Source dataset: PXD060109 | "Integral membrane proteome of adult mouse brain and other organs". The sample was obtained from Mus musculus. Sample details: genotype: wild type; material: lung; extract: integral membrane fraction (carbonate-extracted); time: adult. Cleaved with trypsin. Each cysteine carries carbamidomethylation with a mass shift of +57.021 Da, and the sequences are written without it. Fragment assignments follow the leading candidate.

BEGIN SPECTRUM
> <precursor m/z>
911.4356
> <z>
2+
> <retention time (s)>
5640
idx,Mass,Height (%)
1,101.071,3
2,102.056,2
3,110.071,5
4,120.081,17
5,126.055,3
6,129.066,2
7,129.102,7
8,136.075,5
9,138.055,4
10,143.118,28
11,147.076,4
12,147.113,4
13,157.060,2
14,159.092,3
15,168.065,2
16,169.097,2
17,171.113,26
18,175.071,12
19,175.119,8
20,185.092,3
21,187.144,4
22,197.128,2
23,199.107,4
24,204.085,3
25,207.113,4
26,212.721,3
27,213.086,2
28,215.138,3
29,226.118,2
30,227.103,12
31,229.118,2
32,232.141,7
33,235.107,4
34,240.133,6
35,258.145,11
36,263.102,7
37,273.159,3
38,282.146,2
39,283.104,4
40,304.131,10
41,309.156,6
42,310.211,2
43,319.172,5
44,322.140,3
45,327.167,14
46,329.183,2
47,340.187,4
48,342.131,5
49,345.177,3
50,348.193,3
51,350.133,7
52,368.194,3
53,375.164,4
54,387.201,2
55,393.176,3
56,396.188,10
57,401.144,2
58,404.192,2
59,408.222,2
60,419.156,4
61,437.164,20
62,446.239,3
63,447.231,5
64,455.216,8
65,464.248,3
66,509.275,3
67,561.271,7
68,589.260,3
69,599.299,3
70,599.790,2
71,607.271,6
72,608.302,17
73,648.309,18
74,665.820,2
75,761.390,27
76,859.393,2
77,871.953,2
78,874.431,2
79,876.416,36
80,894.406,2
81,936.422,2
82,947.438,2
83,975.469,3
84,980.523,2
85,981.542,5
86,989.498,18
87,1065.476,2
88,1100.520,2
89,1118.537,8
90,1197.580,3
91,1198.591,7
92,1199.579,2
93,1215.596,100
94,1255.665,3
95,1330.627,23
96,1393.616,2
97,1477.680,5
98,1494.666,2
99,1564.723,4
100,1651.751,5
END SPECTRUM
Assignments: 175.119 (y1), 232.141 (y2), 319.172 (y3), 447.231 (y4), 561.271 (y5), 648.309 (y6), 761.390 (y7), 876.416 (y8), 989.498 (y9), 1118.537 (y10), 1215.596 (y11), 608.302 (y11 2+), 1330.627 (y12), 665.820 (y12 2+), 1477.680 (y13), 1564.723 (y14), 1651.751 (y15), 171.113 (b2), 258.145 (b3), 345.177 (b4), 607.271 (b6), 859.393 (y8-NH3), 1100.520 (y10-H2O), 1197.580 (y11-H2O), 599.299 (y11-H2O 2+), 599.790 (y11-NH3 2+), 240.133 (b3-H2O), 327.167 (b4-H2O), 589.260 (b6-H2O), 143.118 (a2), 147.076 (internal SS-CO), 157.060 (internal SS-H2O), 175.071 (internal SS), 185.092 (internal DP-CO), 199.107 (internal PE-CO), 207.113 (internal SF-CO), 213.086 (internal DP), 227.103 (internal PE), 229.118 (internal ID), 235.107 (internal SF), 263.102 (internal FD), 304.131 (internal SSF-H2O), 322.140 (internal SSF), 340.187 (internal PEI), 342.131 (internal DPE), 350.133 (internal SFD), 437.164 (internal SSFD), 455.216 (internal DPEI), 101.071 (immonium Q), 102.056 (immonium E), 120.081 (immonium F)
Peptide call: AVSSFDPEIDLSNQSGR
Chance of being right: 99%
Theoretical neutral mass: 1820.8541 Da | Mass error: +1.4 ppm | Intensity explained: 78% | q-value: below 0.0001 | Protein's organism: Mus musculus | Measured neutral mass: 1820.857 Da | Order not fixed by the main ion series: A1-V2